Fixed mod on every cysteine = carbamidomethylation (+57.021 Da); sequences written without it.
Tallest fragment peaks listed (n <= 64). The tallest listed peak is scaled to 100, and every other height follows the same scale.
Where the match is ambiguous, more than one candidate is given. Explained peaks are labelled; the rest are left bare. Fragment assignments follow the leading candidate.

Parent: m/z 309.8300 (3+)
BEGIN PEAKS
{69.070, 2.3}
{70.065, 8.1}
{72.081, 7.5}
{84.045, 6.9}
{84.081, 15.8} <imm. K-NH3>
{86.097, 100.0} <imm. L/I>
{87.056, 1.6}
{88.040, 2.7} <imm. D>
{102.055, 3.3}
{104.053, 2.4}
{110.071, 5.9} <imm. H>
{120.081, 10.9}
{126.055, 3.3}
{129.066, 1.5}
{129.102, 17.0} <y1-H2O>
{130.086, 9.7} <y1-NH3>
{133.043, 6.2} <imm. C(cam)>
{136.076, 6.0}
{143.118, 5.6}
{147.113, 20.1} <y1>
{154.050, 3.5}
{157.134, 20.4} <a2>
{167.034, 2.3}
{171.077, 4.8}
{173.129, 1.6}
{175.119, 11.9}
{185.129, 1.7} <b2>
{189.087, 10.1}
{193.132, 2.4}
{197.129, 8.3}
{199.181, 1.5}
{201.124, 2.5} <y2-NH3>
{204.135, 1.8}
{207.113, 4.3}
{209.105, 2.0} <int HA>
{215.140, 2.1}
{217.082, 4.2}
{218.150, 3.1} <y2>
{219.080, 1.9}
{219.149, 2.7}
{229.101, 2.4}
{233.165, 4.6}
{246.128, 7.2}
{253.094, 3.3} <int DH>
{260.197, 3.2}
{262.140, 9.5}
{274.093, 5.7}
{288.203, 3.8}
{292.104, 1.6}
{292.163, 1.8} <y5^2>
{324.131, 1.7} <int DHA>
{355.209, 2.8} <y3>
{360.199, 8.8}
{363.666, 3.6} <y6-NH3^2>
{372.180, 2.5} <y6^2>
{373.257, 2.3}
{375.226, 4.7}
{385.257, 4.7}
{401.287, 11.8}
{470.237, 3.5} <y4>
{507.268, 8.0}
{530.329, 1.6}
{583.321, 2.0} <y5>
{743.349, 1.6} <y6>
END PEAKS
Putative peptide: AICLDHAK (prob. 0.99)
PTMs: only the fixed ones
Calculated monoisotopic mass: 926.4644 Da
Error: +4.1 ppm
Share of listed intensity explained: 53%
Bonds covered: 6 of 7
Protein match: Ubiquitin carboxyl-terminal hydrolase 9X (Usp9x, P70398)
Position in protein: 1059-1066
Precursor neutral mass: 926.468 Da
Order not fixed by the main ion series: A1-I2

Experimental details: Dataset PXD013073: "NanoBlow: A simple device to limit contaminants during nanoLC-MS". Derived from Mus musculus. Conditions of this sample: material: brain tryptic digest; dose: 100 ng peptide injected. enzyme=trypsin. For these measurements the instrument was Q Exactive and fragmentation was done by HCD.